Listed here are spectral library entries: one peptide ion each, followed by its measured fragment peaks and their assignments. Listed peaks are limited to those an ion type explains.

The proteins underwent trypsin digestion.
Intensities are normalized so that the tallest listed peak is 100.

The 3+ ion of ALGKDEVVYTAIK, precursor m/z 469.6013
129.102[100] <y1-H2O>
130.086[27] <y1-NH3>
136.076[59] <immonium Y>
147.113[50] <y1>
157.133[86] <a2>
173.092[11] <int TA>
185.128[29] <b2>
186.123[34] <int GK>
235.144[4] <int VY-CO>
245.076[10] <int DE>
247.107[11] <int YT-H2O>
260.196[31] <y2>
263.139[8] <int VY>
265.118[5] <int YT>
301.150[11] <int GKD>
318.144[45] <int YTA-H2O>
331.233[22] <y3>
336.155[14] <int YTA>
344.144[11] <int DEV>
370.245[4] <b4>
430.192[11] <int GKDE>
432.281[36] <y4>
435.222[5] <int VYTA>
485.272[5] <b5>
577.333[4] <y5-H2O>
583.323[4] <y10(2+)>
595.344[72] <y5>
611.834[5] <y11(2+)>
614.311[38] <b6>
685.386[10] <a7>
694.412[37] <y6>
713.380[40] <b7>
793.480[10] <y7>
812.452[4] <b8>
922.518[4] <y8>
1037.548[25] <y9>
Estimated confidence: 0.99

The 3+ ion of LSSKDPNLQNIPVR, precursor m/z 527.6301
173.128[25] <a2>
175.119[45] <y1>
201.123[29] <b2>
331.160[11] <int SKD>
354.212[31] <y3-NH3>
371.239[100] <y3>
418.191[12] <int SSKD>
484.322[32] <y4>
531.277[14] <b5>
598.367[93] <y5>
709.397[9] <y6-NH3>
726.422[41] <y6>
742.371[26] <b7>
839.514[10] <y7>
1033.579[10] <y9-NH3>
1050.604[34] <y9>
1165.631[10] <y10>
Estimated confidence: 0.99